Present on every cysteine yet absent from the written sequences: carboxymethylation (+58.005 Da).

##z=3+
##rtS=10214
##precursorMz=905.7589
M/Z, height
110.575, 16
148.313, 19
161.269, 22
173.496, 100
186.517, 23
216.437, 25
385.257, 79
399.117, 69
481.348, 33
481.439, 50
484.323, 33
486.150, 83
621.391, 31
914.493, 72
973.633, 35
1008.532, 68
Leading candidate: [Gln->pyro-Glu]-QGDDSSEWGNSFFWNQLLHVPLR (highly likely, 90%)
Calculated monoisotopic mass: 2714.2514 Da
Precursor error: +1.3 ppm
Cleavages seen: 6 of 22
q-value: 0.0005
Protein's organism: Homo sapiens
Observed mass: 2714.255 Da
Fragment assignments:
  385.257 y_3
  399.117 b_4
  484.323 y_4
  486.150 b_5
  621.391 y_5
  914.493 y_15++

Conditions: The analysed material came from Homo sapiens. Sample details: material: immortalized podocytes, streptavidin pulldown; treatment: BioID bait Rac1; genotype: nucleotide-free mutant. The sample was digested using trypsin. Measurements were performed with Orbitrap Fusion as the instrument.